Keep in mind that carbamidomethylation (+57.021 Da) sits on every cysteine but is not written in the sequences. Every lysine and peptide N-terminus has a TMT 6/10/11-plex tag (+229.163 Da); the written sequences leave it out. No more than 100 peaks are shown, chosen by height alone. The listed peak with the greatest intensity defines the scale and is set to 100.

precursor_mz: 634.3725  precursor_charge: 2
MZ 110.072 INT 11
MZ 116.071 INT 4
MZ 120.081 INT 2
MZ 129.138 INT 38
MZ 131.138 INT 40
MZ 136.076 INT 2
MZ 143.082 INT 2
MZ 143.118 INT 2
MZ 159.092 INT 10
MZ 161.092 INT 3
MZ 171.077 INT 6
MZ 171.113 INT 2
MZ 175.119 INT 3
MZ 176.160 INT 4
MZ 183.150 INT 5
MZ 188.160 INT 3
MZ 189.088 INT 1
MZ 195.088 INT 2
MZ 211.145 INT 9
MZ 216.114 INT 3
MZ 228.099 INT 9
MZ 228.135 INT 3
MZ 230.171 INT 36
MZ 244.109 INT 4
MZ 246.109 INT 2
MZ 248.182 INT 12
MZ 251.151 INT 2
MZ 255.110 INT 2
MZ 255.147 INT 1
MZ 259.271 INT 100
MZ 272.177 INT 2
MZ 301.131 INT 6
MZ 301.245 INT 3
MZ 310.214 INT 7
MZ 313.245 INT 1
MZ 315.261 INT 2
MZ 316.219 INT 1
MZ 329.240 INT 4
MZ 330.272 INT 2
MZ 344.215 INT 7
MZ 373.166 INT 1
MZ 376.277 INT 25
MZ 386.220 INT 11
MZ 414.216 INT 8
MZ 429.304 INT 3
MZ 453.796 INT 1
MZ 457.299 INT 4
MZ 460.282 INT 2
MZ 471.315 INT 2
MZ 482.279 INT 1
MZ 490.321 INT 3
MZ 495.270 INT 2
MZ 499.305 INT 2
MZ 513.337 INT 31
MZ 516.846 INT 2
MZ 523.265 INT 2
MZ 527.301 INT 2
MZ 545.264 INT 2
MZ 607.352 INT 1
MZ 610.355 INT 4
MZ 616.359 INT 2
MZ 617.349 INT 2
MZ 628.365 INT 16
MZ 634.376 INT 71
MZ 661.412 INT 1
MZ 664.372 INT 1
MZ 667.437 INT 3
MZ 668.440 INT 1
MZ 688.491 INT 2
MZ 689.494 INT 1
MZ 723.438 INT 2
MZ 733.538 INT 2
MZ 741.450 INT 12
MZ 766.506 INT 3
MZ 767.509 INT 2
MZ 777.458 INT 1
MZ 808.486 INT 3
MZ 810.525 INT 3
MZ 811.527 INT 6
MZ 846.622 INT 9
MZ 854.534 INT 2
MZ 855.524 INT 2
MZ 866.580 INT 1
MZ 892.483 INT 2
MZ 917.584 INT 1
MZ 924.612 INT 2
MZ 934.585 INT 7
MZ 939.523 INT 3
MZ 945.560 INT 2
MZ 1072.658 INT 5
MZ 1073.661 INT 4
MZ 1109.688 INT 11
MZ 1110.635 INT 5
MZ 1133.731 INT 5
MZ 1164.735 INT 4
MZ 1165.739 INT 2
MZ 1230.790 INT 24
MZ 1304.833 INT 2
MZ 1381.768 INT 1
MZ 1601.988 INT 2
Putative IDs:
1. VMFGLDK | high, 90%
Modifications: only the fixed ones
Molecular formula: C53[13C]8H100N10[15N]2O14S
Theoretical neutral mass: 1266.7412 Da
Error: -8.5 ppm
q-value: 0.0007
From protein: Surfactin synthase subunit 2 (srfAB, Q04747)
Observed mass: 1266.730 Da
Residues whose order the peaks leave open: none
Peak identities: 120.081 -> imm F | 129.138 -> reporter | 131.138 -> reporter | 230.171 -> tag ion | 301.245 -> a1 | 329.240 -> b1 | 376.277 -> y1 | 460.282 -> b2 | 607.352 -> b3 | 661.412 -> y4 | 664.372 -> b4 | 777.458 -> b5 | 808.486 -> y5 | 892.483 -> b6 | 939.523 -> y6

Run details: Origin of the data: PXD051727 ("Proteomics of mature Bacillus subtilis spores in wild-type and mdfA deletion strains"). Origin (species): Bacillus subtilis PY79. The sample: strain: PY79; material: mature spores; extract: high pH reversed-phase peptide fraction; fraction: 7. enzyme=trypsin. Mass spectrometer: Orbitrap Fusion.